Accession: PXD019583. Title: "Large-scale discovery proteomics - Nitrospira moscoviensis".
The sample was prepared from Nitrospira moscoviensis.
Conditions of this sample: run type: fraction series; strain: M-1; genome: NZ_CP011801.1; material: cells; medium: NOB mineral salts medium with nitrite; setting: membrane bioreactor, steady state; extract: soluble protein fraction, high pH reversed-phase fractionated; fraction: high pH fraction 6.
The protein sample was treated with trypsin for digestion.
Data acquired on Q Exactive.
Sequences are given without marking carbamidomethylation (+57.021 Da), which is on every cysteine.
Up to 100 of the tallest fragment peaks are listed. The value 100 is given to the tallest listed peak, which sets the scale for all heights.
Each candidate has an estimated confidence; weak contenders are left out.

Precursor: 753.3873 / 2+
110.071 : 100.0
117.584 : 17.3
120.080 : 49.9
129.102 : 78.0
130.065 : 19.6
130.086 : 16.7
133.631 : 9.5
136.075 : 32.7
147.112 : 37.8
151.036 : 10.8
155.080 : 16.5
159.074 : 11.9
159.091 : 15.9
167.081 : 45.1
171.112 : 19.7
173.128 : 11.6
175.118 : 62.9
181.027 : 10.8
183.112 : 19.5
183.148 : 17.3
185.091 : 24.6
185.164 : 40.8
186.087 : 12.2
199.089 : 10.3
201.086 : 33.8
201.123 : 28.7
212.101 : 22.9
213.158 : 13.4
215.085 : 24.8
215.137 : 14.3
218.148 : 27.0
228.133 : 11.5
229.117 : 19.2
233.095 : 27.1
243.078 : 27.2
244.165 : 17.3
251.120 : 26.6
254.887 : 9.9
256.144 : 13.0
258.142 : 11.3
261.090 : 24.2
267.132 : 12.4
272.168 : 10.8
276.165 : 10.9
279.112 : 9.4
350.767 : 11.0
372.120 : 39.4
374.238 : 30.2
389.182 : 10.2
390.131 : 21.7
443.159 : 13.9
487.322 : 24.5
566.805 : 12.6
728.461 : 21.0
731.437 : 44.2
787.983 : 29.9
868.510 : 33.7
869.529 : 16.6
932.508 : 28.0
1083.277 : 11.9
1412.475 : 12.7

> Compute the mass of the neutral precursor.
The m/z less the proton mass (1.00728), all multiplied by 2, is 1504.760 Da.

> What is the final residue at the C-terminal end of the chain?
It is lysine (K).

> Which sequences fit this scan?
* EMEALGM[Oxidation]GALLGVAK, 0.99

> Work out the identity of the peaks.
147.112 is y1, 218.148 is y2, 374.238 is y4, 487.322 is y5, 728.461 is y8, 932.508 is y10, 261.090 is b2, 390.131 is b3, 129.102 is y1-H2O, 130.086 is y1-NH3, 201.123 is y2-NH3, 243.078 is b2-H2O, 372.120 is b3-H2O, 443.159 is b4-H2O, 233.095 is a2, 228.133 is internal GVA, 389.182 is internal ALGM[Oxidation]

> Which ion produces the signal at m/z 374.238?
m/z 374.238 is y4: the last 4 residues (GVAK), charge 1+.